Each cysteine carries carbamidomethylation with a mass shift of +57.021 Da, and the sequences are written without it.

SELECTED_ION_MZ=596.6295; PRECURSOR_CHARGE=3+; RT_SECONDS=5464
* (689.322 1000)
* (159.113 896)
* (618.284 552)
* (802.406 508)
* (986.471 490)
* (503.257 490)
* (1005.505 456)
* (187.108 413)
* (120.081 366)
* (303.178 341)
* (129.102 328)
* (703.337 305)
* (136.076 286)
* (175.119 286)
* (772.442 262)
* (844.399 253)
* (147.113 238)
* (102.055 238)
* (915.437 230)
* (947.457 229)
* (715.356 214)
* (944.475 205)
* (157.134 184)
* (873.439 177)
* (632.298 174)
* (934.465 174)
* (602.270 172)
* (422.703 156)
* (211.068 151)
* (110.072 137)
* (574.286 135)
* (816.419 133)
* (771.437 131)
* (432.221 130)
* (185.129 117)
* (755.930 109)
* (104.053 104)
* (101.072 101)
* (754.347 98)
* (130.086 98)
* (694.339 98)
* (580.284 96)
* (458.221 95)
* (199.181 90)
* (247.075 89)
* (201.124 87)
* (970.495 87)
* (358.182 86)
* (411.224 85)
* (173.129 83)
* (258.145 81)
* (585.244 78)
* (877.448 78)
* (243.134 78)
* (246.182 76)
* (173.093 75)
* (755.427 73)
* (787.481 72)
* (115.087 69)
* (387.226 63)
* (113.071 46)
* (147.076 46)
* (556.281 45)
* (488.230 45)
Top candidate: KQCANLQ[+0.9840]AAIADAEQR
Reliability: 99%
Other possibilities: none found
Elemental formula: C72H122N24O27S
Error: +1.9 ppm
Observed mass: 1786.867 Da
Residues the ladder does not order: K1-A4
Interpreted peaks: Imm-Q = 101.072 | Imm-E = 102.055 | internal AI-CO = 157.134 | y1 = 175.119 | internal AI = 185.129 | internal LQ[+0.9840] = 243.134 | y2 = 303.178 | b6++ = 358.182 | b7++ = 422.703 | y3 = 432.221 | b8++ = 458.221 | b4 = 488.230 | y4 = 503.257 | b5-NH3 = 585.244 | b5 = 602.270 | y5 = 618.284 | y6 = 689.322 | b6 = 715.356 | y7 = 802.406 | b7 = 844.399 | y8 = 873.439 | b8 = 915.437 | y9 = 944.475 | b9 = 986.471

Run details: The biological source of the sample is Homo sapiens. Sample details: material: stimulated saliva; extract: LysC and trypsin digest; method: nano-LC C18 reversed phase, Q Exactive HF, top12 DDA HCD. The digesting enzyme was trypsin. Ions fragmented via HCD.